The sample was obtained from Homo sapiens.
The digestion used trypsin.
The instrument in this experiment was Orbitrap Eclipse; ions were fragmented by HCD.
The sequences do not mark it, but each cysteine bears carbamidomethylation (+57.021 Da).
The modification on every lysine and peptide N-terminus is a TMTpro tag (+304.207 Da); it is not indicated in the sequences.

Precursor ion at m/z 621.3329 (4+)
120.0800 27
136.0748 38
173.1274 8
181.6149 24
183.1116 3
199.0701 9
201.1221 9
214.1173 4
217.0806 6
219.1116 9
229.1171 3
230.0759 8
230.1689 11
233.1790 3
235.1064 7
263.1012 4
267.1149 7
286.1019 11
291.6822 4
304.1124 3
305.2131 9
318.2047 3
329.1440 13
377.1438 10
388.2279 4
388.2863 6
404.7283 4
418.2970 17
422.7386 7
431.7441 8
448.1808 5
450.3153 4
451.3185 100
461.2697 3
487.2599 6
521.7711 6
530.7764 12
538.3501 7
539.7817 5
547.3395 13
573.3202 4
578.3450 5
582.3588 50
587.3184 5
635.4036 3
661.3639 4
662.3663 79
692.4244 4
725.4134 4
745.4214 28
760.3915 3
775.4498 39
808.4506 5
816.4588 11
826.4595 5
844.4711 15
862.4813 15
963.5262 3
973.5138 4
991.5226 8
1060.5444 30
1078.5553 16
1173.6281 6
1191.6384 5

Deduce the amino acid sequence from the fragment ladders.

The precursor, m/z 621.3329 with charge state 4+, has neutral mass 2481.302 Da.

y series | from C-terminus | start H2O + H+ (19.018):
y1 451.3185: +432.3007 = K(+304.21)
y2 582.3588: +131.0403 = M
y3 745.4214: +163.0626 = Y
y4 816.4588: +71.0374 = A
y5 963.5262: +147.0674 = F
Last y ion to MH+: 1518.78 = a stretch of undetermined residues

b ions read from the N-terminal end; the starting point is a proton (1.007):
b1 418.2970: +417.2897 = L/I with the terminal +304.21
b2 547.3395: +129.0425 = E
b3 662.3663: +115.0268 = D
b4 775.4498: +113.0835 = L/I
b5 862.4813: +87.0315 = S
b6 991.5226: +129.0413 = E
b7 1078.5553: +87.0327 = S
b8 1191.6384: +113.0831 = L/I

The complement of y 963.5262 lies 328.15 from b 1191.6384: a stretch of undetermined residues

Combined: LEDLSESL<328.15>FAYMK. These steps give only the mass of each gap. L stands for leucine or isoleucine, which have the same mass.

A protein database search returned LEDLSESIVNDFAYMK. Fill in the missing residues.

328.15 = VND (calculated 328.138)
Whole peptide: calculated 2481.296 Da, measured 2481.302.

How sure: 99%
Explained peaks:
| m/z | ion |
|---|---|
| 120.0800 | imm. F |
| 136.0748 | imm. Y |
| 173.1274 | int LS-CO |
| 183.1116 | int LS-H2O |
| 199.0701 | int SE-H2O |
| 201.1221 | int LS |
| 214.1173 | int VN |
| 217.0806 | int SE |
| 219.1116 | int FA |
| 229.1171 | int DL |
| 230.0759 | int ND |
| 235.1064 | int AY |
| 263.1012 | int DF |
| 286.1019 | int SES-H2O |
| 291.6822 | y2++ |
| 304.1124 | int SES |
| 305.2131 | cleaved tag |
| 329.1440 | int VND |
| 377.1438 | int NDF |
| 418.2970 | b1 |
| 448.1808 | int NDFA |
| 451.3185 | y1 |
| 530.7764 | y6-H2O++ |
| 539.7817 | y6++ |
| 547.3395 | b2 |
| 582.3588 | y2 |
| 662.3663 | b3 |
| 745.4214 | y3 |
| 775.4498 | b4 |
| 816.4588 | y4 |
| 844.4711 | b5-H2O |
| 862.4813 | b5 |
| 963.5262 | y5 |
| 973.5138 | b6-H2O |
| 991.5226 | b6 |
| 1060.5444 | b7-H2O |
| 1078.5553 | b7 |
| 1173.6281 | b8-H2O |
| 1191.6384 | b8 |